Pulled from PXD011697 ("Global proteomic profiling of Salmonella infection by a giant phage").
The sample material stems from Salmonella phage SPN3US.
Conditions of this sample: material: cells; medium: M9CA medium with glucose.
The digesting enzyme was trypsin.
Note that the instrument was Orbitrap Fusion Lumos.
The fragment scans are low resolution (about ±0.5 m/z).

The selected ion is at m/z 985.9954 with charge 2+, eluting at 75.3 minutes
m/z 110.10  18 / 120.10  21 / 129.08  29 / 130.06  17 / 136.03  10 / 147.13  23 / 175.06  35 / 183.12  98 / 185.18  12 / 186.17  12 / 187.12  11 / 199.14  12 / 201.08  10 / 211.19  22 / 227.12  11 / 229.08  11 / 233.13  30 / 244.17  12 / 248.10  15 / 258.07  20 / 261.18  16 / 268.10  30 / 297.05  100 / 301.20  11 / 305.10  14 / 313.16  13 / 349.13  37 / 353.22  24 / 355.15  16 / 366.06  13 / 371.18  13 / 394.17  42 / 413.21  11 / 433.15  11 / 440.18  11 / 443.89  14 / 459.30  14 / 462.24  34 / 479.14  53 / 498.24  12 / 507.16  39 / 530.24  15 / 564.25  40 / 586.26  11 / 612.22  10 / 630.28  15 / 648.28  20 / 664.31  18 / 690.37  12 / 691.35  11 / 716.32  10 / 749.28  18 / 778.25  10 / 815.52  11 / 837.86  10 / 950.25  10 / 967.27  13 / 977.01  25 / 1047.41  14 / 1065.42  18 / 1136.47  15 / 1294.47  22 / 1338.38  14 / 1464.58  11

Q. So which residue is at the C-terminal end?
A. Residue: lysine (K).

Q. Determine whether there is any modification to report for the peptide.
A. Yes, the peptide carries cyclisation to pyroglutamate on the N-terminus.

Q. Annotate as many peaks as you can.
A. y1-H2O 129.08, y1 147.13, y2 248.10, b3 297.05, y3 349.13, a4 366.06, b4 394.17, y4 462.24, a5 479.14, b5 507.16, b6 564.25, y5-H2O 630.28, y5 648.28, b8-H2O 716.32, y6 749.28, y16(2+) 837.86, parent-H2O(2+) 977.01, y9-H2O 1047.41, y9 1065.42, y10 1136.47, y12 1294.47, y14 1464.58

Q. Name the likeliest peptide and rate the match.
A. [Gln->pyro-Glu]-QGQPIGLGTASNDTWITTK [near certain, 99%]

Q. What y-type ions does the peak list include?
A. y1, y2, y3, y4, y5, y6, y9, y10, y12, y14 and y16.

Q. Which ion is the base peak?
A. m/z 297.05 corresponds to b3, i.e. the first 3 residues (QGQ), charge 1+.

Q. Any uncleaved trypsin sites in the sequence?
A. No, none.